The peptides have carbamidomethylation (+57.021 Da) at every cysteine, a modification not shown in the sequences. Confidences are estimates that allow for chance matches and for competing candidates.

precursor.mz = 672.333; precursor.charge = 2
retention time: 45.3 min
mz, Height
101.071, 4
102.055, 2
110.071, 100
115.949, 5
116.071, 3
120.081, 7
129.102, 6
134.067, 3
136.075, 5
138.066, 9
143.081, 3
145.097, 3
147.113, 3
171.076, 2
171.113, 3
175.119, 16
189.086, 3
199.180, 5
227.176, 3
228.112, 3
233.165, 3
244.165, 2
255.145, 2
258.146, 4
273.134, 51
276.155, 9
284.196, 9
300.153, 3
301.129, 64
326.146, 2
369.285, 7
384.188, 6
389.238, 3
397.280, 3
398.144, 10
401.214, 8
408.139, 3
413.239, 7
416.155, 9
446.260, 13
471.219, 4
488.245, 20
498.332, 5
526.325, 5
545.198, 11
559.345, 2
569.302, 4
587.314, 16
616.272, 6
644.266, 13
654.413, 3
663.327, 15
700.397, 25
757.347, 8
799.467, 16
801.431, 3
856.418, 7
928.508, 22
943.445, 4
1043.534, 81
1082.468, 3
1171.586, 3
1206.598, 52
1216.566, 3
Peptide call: HYDEVLVSPER
Certainty: secure
Modifications: none
Chemical formula: C59H90N16O20
Monoisotopic mass: 1342.6517 Da
Backbone bonds with an ion: 9 of 10
Precursor neutral mass: 1342.651 Da
Marked peaks: {"imm(E)": 102.055, "imm(H)": 110.071, "imm(Y)": 136.075, "y1": 175.119, "a2": 273.134, "b2": 301.129, "y3-NH3": 384.188, "b3-H2O": 398.144, "y3": 401.214, "internal YDE": 408.139, "b3": 416.155, "y4-NH3": 471.219, "y4": 488.245, "b4": 545.198, "y5-H2O": 569.302, "y5": 587.314, "a5": 616.272, "b5": 644.266, "precursor-H2O^2+": 663.327, "y6": 700.397, "b6": 757.347, "y7": 799.467, "b7": 856.418, "y8": 928.508, "b8": 943.445, "y9": 1043.534, "y10": 1206.598}

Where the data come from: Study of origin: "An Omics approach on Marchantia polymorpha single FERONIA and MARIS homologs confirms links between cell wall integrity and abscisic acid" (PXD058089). The sample material stems from Marchantia polymorpha. Sample conditions: run type: fraction series; material: thallus with rhizoids; pooled conditions: Tak-1, Tak-2, Mpfer-1, Mpmri-1; extract: strong cation exchange fractionation; fraction: SCX fraction 7. The digesting enzyme was trypsin. Fragmentation: HCD; instrument: Q Exactive Plus.